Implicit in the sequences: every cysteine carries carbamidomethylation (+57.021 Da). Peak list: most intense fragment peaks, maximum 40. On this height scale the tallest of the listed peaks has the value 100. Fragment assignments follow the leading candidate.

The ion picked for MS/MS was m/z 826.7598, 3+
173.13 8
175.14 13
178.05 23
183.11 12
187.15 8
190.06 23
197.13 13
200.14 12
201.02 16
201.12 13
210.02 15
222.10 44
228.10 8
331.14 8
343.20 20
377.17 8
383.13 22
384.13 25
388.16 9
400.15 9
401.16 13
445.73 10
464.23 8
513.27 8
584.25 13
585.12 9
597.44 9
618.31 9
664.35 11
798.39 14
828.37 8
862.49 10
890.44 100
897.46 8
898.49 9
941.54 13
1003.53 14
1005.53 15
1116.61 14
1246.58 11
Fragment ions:
173.13 → a2
183.11 → b2-H2O
201.12 → b2
445.73 → y8^2+
464.23 → y4
513.27 → b6-H2O
618.31 → b7
664.35 → y6
798.39 → b9-H2O
890.44 → y8
897.46 → b10-H2O
1003.53 → y9
1116.61 → y10
Top hit: LSATGTSPTVCTSVLIPESLTSEK (90%)
PTMs: only the fixed ones; Formula: C105H180N26O40S; Calculated monoisotopic mass: 2477.2571 Da; Precursor mass error: +0.2 ppm; Matched intensity: 37%; Cleavages seen: 7 of 23; From protein: ENTH domain containing 1 (Enthd1, E9Q1Z2); Location: 161-184; Organism: Mus musculus; Precursor neutral mass: 2477.258 Da; Residues the ladder does not order: L1-S2, A3-S7, P8-V14, P17-E18, S19-L20, T21-K24

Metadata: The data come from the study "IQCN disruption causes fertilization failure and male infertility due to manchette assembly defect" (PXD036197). Taxonomy: Mus musculus. The study examines how loss of the IQ-motif protein IQCN causes sperm head defects and fertilization failure. Calmodulin was immunoprecipitated from testes of wild-type and Iqcn knockout mice (two per group) and co-precipitated proteins were quantified label-free by LC-MS to find calmodulin-binding proteins altered by IQCN loss. Sample conditions: strain: C57BL/6J; material: testis; time: 8 weeks of age; extract: calmodulin immunoprecipitation eluate. For digestion, trypsin was used. Data acquired on Q Exactive HF. Fragments with a clear isotope pattern were recalculated as singly charged ions.